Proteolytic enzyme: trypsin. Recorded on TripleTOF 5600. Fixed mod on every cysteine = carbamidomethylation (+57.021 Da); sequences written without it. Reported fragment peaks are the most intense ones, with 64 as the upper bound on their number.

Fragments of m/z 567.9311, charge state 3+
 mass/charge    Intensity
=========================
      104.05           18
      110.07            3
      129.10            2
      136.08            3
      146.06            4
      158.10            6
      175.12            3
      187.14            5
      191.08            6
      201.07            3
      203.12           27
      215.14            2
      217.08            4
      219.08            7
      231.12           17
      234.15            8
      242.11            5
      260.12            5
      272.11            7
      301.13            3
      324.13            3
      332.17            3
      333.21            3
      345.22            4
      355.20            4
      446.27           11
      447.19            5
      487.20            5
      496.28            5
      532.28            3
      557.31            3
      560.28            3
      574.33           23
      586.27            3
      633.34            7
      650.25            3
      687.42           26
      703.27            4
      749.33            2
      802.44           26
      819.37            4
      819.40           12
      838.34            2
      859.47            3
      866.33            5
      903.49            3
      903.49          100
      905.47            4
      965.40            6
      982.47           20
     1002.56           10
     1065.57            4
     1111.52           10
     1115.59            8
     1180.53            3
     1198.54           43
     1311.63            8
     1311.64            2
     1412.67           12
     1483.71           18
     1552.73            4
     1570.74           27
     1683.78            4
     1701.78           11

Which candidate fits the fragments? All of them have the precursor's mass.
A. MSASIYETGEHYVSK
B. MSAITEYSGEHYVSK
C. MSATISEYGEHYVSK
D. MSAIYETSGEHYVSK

The answer is MSATISEYGEHYVSK, option C.

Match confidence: firm, 99%
Peaks accounted for:
  234.15 y2
  333.21 y3
  496.28 y4
  633.34 y5
  819.40 y7
  982.47 y8
  1111.52 y9
  1198.54 y10
  1311.63 y11
  1412.67 y12
  1483.71 y13
  1570.74 y14
  219.08 b2
  129.10 y1-H2O
  1180.53 y10-H2O
  1552.73 y14-H2O
  201.07 b2-H2O
  272.11 b3-H2O
  191.08 a2
  1701.78 prec
  242.11 int. SAT-H2O
  260.12 int. SAT
  324.13 int. GEH
  487.20 int. YGEH
  104.05 immonium M
  110.07 immonium H
  136.08 immonium Y